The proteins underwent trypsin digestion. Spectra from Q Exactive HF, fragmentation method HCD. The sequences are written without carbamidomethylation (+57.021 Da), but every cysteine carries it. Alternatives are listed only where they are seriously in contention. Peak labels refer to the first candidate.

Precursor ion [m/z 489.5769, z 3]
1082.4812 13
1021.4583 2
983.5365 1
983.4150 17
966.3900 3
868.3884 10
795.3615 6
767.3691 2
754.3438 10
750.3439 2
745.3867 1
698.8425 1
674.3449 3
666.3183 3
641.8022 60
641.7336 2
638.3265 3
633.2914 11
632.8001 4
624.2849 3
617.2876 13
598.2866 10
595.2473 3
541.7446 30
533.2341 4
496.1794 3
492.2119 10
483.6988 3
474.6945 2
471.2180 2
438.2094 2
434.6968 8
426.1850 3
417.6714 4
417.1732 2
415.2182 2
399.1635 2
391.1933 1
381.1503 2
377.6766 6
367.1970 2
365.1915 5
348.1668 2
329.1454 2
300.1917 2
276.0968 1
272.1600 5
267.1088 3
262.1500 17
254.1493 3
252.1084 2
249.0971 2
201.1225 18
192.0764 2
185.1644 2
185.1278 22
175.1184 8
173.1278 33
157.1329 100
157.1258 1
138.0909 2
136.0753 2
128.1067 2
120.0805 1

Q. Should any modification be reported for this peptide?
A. Nope.

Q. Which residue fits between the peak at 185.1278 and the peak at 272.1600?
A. With a residue mass of 87.0320, serine (S) matches the gap of 87.0322.

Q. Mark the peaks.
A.
  175.1184 y1+
  262.1500 y2+
  391.1933 y3+
  617.2876 y5+
  754.3438 y6+
  377.6766 y6++
  868.3884 y7+
  434.6968 y7++
  983.4150 y8+
  492.2119 y8++
  1082.4812 y9+
  541.7446 y9++
  598.2866 y10++
  641.8022 y11++
  185.1278 b2+
  272.1600 b3+
  471.2180 y4-NH3+
  426.1850 y7-NH3++
  966.3900 y8-NH3+
  483.6988 y8-NH3++
  533.2341 y9-NH3++
  632.8001 y11-H2O++
  633.2914 y11-NH3++
  254.1493 b3-H2O+
  157.1329 a2+
  173.1278 internal IS-CO
  201.1225 internal IS
  249.0971 internal HE-H2O
  252.1084 internal NH
  267.1088 internal HE
  300.1917 internal SIV
  329.1454 internal VDN
  381.1503 internal NHE
  415.2182 internal SIVD
  496.1794 internal DNHE

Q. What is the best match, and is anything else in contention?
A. AISIVDNHEPESR [0.99]

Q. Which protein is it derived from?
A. ABC transporter, ATP-binding protein (NVIE_2925, A0A060HVQ6), residues 21 to 33.

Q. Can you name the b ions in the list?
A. b2 and b3.

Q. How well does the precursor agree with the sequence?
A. The expected m/z is 489.5793, making the error -4.9 ppm.